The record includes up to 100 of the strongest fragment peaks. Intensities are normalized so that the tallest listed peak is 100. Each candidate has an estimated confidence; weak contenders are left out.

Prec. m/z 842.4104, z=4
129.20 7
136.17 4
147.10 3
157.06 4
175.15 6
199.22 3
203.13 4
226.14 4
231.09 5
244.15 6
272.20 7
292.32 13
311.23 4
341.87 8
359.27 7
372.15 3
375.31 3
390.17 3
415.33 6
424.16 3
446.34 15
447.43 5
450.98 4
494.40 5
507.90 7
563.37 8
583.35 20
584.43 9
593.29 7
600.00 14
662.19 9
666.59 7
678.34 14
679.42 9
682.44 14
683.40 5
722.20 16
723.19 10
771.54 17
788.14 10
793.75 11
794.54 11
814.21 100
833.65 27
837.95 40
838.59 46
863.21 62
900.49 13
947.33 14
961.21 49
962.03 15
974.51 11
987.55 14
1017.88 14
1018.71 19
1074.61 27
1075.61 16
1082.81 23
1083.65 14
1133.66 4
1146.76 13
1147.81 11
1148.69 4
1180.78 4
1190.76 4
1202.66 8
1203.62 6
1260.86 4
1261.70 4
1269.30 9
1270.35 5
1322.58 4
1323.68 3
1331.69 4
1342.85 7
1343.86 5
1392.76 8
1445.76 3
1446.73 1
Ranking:
- RQ(+0.98)YDDAPSVPRGPTPSPVNEQSSAFVHSSPR (confidence 0.40)
- RQYDDAPSVPRGPTPSPVNEQSSAFVHSSPR via the M+1 peak (confidence 0.25)
Neutral mass: 3365.612 Da
Annotated peaks under the best match:
129.20	a1+
136.17	immonium Y
175.15	y1+
272.20	y2+
292.32	y5++
341.87	y6++
359.27	y3+
424.16	b7++
446.34	y4+
447.43	y4+ isotope
450.98	y8++
494.40	y9++
583.35	y5+
584.43	y5+ isotope
666.59	y12++
682.44	y6+
683.40	y6+ isotope
771.54	b14++
837.95	p-H2O++++
863.21	b16++
900.49	y8+
961.21	b18++
974.51	b27+++
987.55	y9+
1018.71	b19++
1074.61	y10+
1075.61	y10+ isotope
1190.76	b22++
1202.66	y11+
1203.62	y11+ isotope
1331.69	y12+
1392.76	b26++
1445.76	y13+
1446.73	y13+ isotope

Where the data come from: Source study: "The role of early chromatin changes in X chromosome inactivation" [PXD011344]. The biological source of the sample is Mus musculus. Proteins were subjected to digestion with trypsin. The instrument in this experiment was Orbitrap Fusion; ions were fragmented by HCD. Low-resolution MS/MS; allow 0.5 m/z on fragment masses.